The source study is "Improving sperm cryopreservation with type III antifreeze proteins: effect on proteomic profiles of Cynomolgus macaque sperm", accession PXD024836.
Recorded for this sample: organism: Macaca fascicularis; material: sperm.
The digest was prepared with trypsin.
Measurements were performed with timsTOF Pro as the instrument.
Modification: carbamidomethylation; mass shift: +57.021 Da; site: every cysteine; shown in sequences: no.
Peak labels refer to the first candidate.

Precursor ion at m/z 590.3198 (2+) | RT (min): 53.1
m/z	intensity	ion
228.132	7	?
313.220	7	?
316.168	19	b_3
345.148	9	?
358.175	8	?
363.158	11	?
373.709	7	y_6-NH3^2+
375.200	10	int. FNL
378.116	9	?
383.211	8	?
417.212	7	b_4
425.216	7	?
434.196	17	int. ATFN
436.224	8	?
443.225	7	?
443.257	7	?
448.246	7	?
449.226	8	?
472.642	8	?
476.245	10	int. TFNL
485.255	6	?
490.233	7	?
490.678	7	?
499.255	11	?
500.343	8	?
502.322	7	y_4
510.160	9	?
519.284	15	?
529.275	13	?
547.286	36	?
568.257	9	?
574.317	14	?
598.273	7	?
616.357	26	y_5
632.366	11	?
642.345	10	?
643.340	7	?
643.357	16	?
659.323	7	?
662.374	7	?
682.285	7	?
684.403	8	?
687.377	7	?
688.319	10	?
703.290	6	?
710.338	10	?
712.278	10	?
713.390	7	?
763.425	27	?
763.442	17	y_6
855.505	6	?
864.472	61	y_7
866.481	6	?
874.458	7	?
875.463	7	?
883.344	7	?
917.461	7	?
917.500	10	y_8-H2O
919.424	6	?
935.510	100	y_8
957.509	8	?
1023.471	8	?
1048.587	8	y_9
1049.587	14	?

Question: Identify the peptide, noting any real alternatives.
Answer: MLATFNLLEK (confidence 0.99)

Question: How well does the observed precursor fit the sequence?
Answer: Using the theoretical m/z of 590.3257, one obtains an error of -10.1 ppm.

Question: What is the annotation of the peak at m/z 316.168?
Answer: m/z 316.168 is assigned as b_3, that is, the first 3 residues (MLA), charge 1+.

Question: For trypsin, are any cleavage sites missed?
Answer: The peptide contains none.

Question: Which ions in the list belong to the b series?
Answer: b3 and b4.